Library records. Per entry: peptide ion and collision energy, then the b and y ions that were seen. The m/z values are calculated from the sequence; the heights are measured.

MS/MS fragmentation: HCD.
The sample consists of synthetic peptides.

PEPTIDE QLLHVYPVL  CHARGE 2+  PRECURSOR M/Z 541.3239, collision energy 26
[132.102,40] <y1>
[231.170,6] <y2>
[242.150,4] <b2>
[328.223,37] <y3>
[377.716,39] <b6++>
[426.242,51] <b7++>
[475.777,7] <b8++>
[491.286,5] <y4>
[492.293,7] <b4>
[591.361,20] <b5>
[727.414,4] <y6>
[754.425,100] <b6>
[840.498,4] <y7>
[950.546,34] <b8>

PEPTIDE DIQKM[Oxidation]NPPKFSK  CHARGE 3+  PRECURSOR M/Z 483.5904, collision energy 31
[147.113,52] <y1>
[229.118,66] <b2>
[234.145,24] <y2>
[352.211,68] <y6++>
[357.177,16] <b3>
[381.213,27] <y3>
[409.232,6] <y7++>
[482.750,19] <y8++>
[485.272,6] <b4>
[509.308,11] <y4>
[546.797,85] <y9++>
[606.361,79] <y5>
[608.313,8] <b10++>
[610.826,100] <y10++>
[632.307,11] <b5>
[651.829,10] <b11++>
[703.414,79] <y6>
[746.350,39] <b6>
[817.457,19] <y7>
[964.492,11] <y8>

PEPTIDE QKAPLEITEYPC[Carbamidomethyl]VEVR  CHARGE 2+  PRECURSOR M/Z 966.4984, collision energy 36
[175.119,32] <y1>
[257.161,30] <b2>
[274.187,47] <y2>
[328.198,100] <b3>
[403.230,5] <y3>
[502.298,3] <y4>
[662.329,4] <y5>
[759.382,87] <y6>
[802.903,4] <y13++>
[922.445,74] <y7>
[1051.488,36] <y8>
[1152.535,84] <y9>
[1265.620,44] <y10>
[1394.662,23] <y11>
[1507.746,6] <y12>
[1604.799,42] <y13>

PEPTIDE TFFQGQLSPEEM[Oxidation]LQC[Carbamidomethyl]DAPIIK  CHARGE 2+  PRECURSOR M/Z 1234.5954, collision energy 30
[147.113,9] <y1>
[249.123,64] <b2>
[260.197,31] <y2>
[396.192,7] <b3>
[470.334,100] <y4>
[524.250,10] <b4>
[541.371,34] <y5>
[581.272,10] <b5>
[656.398,12] <y6>
[709.330,28] <b6>
[780.376,22] <y13++>
[816.428,38] <y7>
[822.414,11] <b7>
[909.446,12] <b8>
[944.487,11] <y8>
[1057.571,12] <y9>
[1204.606,9] <y10>
[1559.744,74] <y13>
[1646.776,33] <y14>
[1759.860,10] <y15>

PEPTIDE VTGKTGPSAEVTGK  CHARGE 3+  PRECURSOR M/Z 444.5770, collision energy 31
[147.113,16] <y1>
[201.123,28] <b2>
[204.134,35] <y2>
[258.145,2] <b3>
[305.182,51] <y3>
[386.240,2] <b4>
[394.711,10] <y8++>
[404.250,25] <y4>
[423.222,2] <y9++>
[464.740,2] <b10++>
[473.746,2] <y10++>
[533.293,21] <y5>
[537.793,36] <y11++>
[544.309,3] <b6>
[566.304,53] <y12++>
[604.330,17] <y6>
[616.828,94] <y13++>
[691.362,16] <y7>
[788.415,52] <y8>
[799.431,3] <b9>
[845.436,90] <y9>
[928.473,29] <b10>
[946.484,100] <y10>

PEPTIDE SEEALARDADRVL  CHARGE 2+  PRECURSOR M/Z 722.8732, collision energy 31
[132.102,8] <y1>
[217.082,29] <b2>
[231.170,7] <y2>
[346.124,23] <b3>
[387.271,100] <y3>
[417.162,29] <b4>
[458.254,4] <y8++>
[514.796,6] <y9++>
[530.246,11] <b5>
[550.315,71] <y10++>
[573.336,68] <y5>
[601.283,4] <b6>
[607.792,99] <b11++>
[614.836,93] <y11++>
[657.326,28] <b12++>
[688.362,18] <y6>
[757.384,15] <b7>
[872.411,58] <b8>
[1058.475,73] <b10>

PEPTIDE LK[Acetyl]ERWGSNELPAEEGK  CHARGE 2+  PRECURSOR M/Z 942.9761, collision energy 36
[147.113,7] <y1>
[204.134,27] <y2>
[284.197,13] <b2>
[333.177,21] <y3>
[462.219,15] <y4>
[533.257,5] <y5>
[569.341,5] <b4>
[571.783,20] <b9++>
[630.309,60] <y6>
[1013.516,15] <b8>
[1142.559,100] <b9>
[1255.643,46] <b10>
[1552.775,6] <b13>
[1681.818,6] <b14>

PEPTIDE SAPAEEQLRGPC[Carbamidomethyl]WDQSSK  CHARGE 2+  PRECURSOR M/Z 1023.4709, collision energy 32
[147.113,8] <y1>
[159.076,4] <b2>
[234.145,18] <y2>
[256.129,8] <b3>
[321.177,24] <y3>
[327.166,2] <b4>
[449.235,24] <y4>
[564.262,16] <y5>
[731.349,4] <y12++>
[750.342,8] <y6>
[795.870,8] <y13++>
[860.391,8] <y14++>
[863.386,4] <b15++>
[944.436,100] <y16++>
[979.955,4] <y17++>
[982.495,16] <b9>
[1007.425,6] <y8>
[1039.517,6] <b10>
[1064.447,14] <y9>
[1220.548,8] <y10>
[1296.600,2] <b12>
[1333.632,4] <y11>
[1461.690,8] <y12>
[1482.679,6] <b13>
[1590.733,8] <y13>
[1597.706,26] <b14>
[1719.776,2] <y14>
[1725.765,4] <b15>

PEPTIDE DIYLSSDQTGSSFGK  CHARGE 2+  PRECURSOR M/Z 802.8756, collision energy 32
[147.113,4] <y1>
[204.134,16] <y2>
[229.118,72] <b2>
[351.203,14] <y3>
[392.182,55] <b3>
[438.235,18] <y4>
[505.266,7] <b4>
[525.267,11] <y5>
[582.288,27] <y6>
[592.298,2] <b5>
[683.336,27] <y7>
[794.357,14] <b7>
[811.394,12] <y8>
[926.421,16] <y9>
[1013.453,37] <y10>
[1100.485,100] <y11>
[1213.570,31] <y12>
[1376.633,11] <y13>

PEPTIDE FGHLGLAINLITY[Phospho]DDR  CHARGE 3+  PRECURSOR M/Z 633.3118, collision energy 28
[175.119,7] <y1>
[290.146,11] <y2>
[342.156,2] <b3>
[375.129,9] <y5++>
[405.173,4] <y3>
[405.237,2] <b8++>
[431.671,11] <y6++>
[455.240,1] <b4>
[462.259,12] <b9++>
[512.262,2] <b5>
[518.801,7] <b10++>
[625.346,7] <b6>
[648.203,16] <y4>
[696.383,29] <b7>
[749.250,100] <y5>
[809.467,15] <b8>
[862.334,45] <y6>
[923.510,38] <b9>
[975.418,11] <y7>
[1036.594,21] <b10>
[1089.461,5] <y8>

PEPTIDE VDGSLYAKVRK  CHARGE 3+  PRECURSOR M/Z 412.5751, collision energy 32
[147.113,15] <y1>
[215.103,12] <b2>
[301.211,5] <y5++>
[303.214,9] <y2>
[382.742,27] <y6++>
[402.282,25] <y3>
[439.285,20] <y7++>
[482.801,11] <y8++>
[511.311,34] <y9++>
[530.377,34] <y4>
[568.825,46] <y10++>
[601.414,92] <y5>
[764.478,100] <y6>
[877.562,16] <y7>
[964.594,4] <y8>

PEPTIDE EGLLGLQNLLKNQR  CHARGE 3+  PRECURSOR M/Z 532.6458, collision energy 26
[187.071,3] <b2>
[300.155,5] <b3>
[417.220,1] <y3>
[443.267,2] <y7++>
[507.296,9] <y8++>
[545.315,1] <y4>
[563.838,10] <y9++>
[592.349,100] <y10++>
[648.891,29] <y11++>
[658.399,1] <y5>
[705.433,3] <y12++>
[733.944,3] <y13++>

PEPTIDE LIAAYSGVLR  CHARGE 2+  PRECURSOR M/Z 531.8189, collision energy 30
[175.119,5] <y1>
[227.175,27] <b2>
[288.203,1] <y2>
[298.213,11] <b3>
[347.698,2] <y6++>
[369.250,3] <b4>
[444.293,5] <y4>
[475.277,3] <y9++>
[531.325,26] <y5>
[532.313,31] <b5>
[694.388,23] <y6>
[765.425,24] <y7>
[836.462,100] <y8>
[949.547,4] <y9>